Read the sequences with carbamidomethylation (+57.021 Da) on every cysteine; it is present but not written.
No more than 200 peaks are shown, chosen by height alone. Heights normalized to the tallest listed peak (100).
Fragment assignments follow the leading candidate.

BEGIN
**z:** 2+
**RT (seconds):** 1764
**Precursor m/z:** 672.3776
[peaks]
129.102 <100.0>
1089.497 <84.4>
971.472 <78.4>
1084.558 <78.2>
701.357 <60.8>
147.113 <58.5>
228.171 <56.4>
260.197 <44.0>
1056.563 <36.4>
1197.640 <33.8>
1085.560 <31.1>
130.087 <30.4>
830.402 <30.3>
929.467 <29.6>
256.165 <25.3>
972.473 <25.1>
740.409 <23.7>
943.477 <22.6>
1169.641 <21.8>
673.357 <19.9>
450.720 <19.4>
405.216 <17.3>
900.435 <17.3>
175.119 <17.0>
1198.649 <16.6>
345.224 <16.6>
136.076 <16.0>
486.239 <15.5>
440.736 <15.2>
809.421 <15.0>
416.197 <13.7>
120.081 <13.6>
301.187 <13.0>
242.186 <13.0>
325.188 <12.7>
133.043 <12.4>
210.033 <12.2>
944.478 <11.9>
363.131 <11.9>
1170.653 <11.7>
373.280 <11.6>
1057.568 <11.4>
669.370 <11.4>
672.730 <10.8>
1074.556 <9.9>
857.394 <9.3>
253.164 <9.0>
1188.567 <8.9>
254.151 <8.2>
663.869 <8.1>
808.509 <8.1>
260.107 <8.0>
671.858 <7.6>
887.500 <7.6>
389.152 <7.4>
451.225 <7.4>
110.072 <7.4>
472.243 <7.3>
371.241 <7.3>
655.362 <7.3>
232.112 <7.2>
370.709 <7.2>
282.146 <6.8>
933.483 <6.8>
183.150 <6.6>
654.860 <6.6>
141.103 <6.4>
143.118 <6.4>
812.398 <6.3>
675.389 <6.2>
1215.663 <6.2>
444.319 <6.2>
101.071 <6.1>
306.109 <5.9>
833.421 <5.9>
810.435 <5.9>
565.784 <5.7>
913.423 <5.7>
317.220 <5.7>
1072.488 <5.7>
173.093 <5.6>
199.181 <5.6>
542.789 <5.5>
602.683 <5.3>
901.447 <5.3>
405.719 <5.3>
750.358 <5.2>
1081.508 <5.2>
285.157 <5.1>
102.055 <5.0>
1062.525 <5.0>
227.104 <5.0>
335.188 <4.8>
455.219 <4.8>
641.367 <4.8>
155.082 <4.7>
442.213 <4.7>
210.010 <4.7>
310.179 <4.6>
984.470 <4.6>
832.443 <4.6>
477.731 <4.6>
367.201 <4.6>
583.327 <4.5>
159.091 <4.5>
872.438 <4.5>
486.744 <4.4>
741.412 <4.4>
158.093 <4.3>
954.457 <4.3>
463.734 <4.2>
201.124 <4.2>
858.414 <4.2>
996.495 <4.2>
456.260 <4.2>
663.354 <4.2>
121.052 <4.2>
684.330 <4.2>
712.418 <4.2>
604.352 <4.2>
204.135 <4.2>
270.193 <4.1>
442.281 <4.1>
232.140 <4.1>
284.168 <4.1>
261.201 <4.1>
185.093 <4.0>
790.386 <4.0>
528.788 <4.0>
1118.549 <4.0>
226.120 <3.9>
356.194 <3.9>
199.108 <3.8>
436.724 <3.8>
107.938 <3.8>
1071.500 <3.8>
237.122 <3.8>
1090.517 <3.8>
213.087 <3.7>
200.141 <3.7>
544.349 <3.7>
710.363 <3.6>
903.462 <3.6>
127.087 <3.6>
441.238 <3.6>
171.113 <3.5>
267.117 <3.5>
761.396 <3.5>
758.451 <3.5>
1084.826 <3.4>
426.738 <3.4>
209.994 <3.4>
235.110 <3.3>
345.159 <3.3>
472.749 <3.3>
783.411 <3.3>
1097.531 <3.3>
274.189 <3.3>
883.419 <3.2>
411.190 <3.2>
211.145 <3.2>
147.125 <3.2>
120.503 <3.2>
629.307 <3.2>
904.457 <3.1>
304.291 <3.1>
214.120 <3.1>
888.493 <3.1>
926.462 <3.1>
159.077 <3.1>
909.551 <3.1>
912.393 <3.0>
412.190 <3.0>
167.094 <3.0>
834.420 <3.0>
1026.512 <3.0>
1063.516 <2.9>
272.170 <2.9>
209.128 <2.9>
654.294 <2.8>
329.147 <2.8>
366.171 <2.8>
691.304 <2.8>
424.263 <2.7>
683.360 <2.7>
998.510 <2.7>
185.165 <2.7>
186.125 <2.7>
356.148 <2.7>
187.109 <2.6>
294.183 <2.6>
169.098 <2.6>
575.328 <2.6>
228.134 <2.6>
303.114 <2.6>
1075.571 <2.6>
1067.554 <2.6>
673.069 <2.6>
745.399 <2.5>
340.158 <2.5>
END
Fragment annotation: y1 +K at 147.11, y2 +L at 260.20, y3 +L at 373.28, y4 +A at 444.32, y5 +C at 604.35, y6 +A at 675.39, y10 at 1074.56, b2 +LR at 270.19, b4 +GE at 456.26, b6 +NV at 669.37, b6^2 at 335.19, b7 +A at 740.41, b7^2 at 370.71, b8 +C at 900.44, b8^2 at 450.72, b9 +A at 971.47, b9^2 at 486.24, b10 +L at 1084.56, b10^2 at 542.79, b11 +L at 1197.64, y1-18 at 129.10, y1-17 at 130.09, y2-18 at 242.19, y10-18 at 1056.56, b2-17 at 253.16, b8-17 at 883.42, b8-17^2 at 442.21, b9-17 at 954.46, b9-17^2 at 477.73, a8 at 872.44, a9 at 943.48, a11 at 1169.64, prec-17^2 at 663.87, int NVA at 285.16, int ACA at 303.11, int CAL at 345.16, int ACAL at 416.20, imm E at 102.06, imm C(cam) at 133.04, y2 M+1 at 261.20, b8^2 M+1 at 451.23, b9^2 M+1 at 486.74, b7 M+1 at 741.41, a9 M+1 at 944.48, b9 M+1 at 972.47, y10-18 M+1 at 1057.57, b10 M+1 at 1085.56, a11 M+1 at 1170.65, b11 M+1 at 1198.65
Shortlist:
* LRGENVACALLK (0.99)
PTMs: only the fixed ones | Molecular formula: C57H102N18O17S | Precursor mass error: +1.1 ppm | Share of listed intensity explained: 45% | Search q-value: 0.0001 | Taxon: Toxoplasma gondii | Observed mass: 1342.741 Da | Order taken from the database: L1-R2, G3-E4, N5-V6

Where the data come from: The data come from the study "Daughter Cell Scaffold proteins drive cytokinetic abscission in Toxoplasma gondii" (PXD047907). Sample species: Toxoplasma gondii GT1. Experimental condition: material: tachyzoites. Peptides were produced with trypsin as the protease. Acquisition was done on Q Exactive.